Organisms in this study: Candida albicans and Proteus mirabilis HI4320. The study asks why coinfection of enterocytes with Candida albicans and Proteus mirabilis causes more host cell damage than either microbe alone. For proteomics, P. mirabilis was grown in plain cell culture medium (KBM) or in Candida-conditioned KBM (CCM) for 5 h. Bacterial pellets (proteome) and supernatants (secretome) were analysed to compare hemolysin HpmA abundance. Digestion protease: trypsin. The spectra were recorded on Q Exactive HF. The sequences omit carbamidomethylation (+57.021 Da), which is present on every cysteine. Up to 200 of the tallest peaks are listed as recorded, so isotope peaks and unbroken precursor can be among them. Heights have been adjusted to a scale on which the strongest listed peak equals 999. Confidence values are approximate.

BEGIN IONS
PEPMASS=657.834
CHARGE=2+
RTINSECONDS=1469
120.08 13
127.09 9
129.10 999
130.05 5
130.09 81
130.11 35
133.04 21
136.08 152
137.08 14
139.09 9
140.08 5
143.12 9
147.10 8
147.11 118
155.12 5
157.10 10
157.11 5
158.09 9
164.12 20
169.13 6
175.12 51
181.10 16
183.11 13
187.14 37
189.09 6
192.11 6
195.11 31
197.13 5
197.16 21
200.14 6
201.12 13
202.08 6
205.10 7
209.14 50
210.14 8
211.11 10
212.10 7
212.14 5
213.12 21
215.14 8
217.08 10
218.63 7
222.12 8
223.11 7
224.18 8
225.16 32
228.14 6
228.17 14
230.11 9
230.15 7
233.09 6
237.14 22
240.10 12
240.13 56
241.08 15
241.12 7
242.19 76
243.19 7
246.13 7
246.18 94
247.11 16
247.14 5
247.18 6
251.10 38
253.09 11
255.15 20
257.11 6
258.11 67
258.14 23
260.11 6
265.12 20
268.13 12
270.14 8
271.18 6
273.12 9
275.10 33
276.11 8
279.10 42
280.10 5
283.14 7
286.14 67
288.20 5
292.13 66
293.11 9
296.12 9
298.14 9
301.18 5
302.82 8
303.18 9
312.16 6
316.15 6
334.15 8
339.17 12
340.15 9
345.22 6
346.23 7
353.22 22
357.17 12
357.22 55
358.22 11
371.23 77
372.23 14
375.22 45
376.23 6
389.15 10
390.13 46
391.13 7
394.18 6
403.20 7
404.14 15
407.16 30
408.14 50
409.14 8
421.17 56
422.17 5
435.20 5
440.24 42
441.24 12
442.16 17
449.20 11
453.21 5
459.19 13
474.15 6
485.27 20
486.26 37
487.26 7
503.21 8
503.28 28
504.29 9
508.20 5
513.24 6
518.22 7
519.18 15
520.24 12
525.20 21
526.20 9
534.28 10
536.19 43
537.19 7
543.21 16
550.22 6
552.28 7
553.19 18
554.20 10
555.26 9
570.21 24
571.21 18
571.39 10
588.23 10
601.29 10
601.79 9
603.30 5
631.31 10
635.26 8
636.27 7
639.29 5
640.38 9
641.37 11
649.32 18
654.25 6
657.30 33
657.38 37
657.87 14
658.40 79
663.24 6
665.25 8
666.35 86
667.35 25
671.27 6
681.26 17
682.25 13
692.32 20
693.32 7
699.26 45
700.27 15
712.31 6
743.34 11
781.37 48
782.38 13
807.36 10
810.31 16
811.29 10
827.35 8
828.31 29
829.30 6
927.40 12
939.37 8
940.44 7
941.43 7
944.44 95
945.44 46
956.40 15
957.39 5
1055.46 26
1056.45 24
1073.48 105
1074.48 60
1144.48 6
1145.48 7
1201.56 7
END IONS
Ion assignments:
| m/z | ion |
|---|---|
| 129.10 | y1-H2O |
| 130.09 | y1-NH3 |
| 130.11 | y1-H2O 13C |
| 136.08 | immonium Y |
| 137.08 | immonium Y 13C |
| 147.11 | y1 |
| 224.18 | b2-H2O |
| 225.16 | b2-NH3 |
| 228.17 | y2-H2O |
| 242.19 | b2 |
| 243.19 | b2 13C |
| 246.18 | y2 |
| 247.18 | y2 13C |
| 339.17 | int(QEV-H2O) |
| 353.22 | b3-H2O |
| 357.17 | int(QEV) |
| 357.22 | y3-H2O |
| 358.22 | y3-H2O 13C |
| 371.23 | b3 |
| 372.23 | b3 13C |
| 375.22 | y3 |
| 376.23 | y3 13C |
| 390.13 | int(EYD-H2O) |
| 391.13 | int(EYD-H2O) 13C |
| 407.16 | int(DYQ) |
| 408.14 | int(EYD) |
| 409.14 | int(EYD) 13C |
| 442.16 | int(YDY) |
| 485.27 | y4-H2O |
| 486.26 | y4-NH3 |
| 503.28 | y4 |
| 504.29 | y4 13C |
| 520.24 | int(YQEV) |
| 536.19 | int(DYQE) |
| 571.21 | int(EYDY) |
| 601.29 | y9(2+) |
| 601.79 | y9(2+) 13C |
| 631.31 | b5-H2O |
| 649.32 | b5 |
| 666.35 | y5 |
| 667.35 | y5 13C |
| 781.37 | y6 |
| 782.38 | y6 13C |
| 940.44 | b7 |
| 944.44 | y7 |
| 945.44 | y7 13C |
| 1055.46 | y8-H2O |
| 1056.45 | y8-H2O 13C |
| 1073.48 | y8 |
| 1074.48 | y8 13C |
Leading candidate: LKEYDYQEVK, high
PTMs: none
Chemical formula: C60H91N13O20
Calculated monoisotopic mass: 1313.6503 Da
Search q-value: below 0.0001
Taxon: Proteus mirabilis
Looks chimeric with: HVDTVCISSYDHDHQR (3+), giving y1 175.12, b2 237.14, y2 303.18, y3 440.24, b4 453.21, y4 555.26, y5 692.32, b6 712.31, y9 1144.48